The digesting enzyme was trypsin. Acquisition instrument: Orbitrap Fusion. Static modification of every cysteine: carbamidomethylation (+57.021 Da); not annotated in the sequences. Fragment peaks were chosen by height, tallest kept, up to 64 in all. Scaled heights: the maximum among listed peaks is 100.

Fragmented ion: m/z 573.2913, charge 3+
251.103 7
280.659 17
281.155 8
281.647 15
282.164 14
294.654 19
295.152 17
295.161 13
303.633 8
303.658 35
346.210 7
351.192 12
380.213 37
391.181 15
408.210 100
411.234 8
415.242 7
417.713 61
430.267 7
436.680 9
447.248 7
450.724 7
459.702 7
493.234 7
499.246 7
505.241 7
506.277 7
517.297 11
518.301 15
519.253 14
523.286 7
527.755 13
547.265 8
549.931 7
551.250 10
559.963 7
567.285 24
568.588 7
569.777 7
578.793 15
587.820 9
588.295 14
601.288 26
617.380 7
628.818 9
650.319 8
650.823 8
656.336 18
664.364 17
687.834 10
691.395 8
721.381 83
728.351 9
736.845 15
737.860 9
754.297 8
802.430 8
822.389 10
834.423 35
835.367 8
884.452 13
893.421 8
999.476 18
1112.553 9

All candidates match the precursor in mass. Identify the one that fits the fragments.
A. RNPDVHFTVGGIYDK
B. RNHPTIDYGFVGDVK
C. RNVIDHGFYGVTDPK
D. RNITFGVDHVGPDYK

Answer: B

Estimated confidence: confident, 99%
Ion assignments: 408.21 b3, 721.38 y7, 417.71 b7++, 380.21 a3, 303.66 b5++, 834.42 b7, 601.29 b10++, 567.29 p-H2O+++, 294.65 b5-H2O++, 999.48 y9, 664.36 y6, 391.18 b3-NH3, 736.85 b13++, 588.30 b5-H2O, 884.45 y8, 527.76 b9++, 351.19 b6-H2O++, 517.30 y5, 1112.55 y10, 650.82 b11++, 499.25 b8++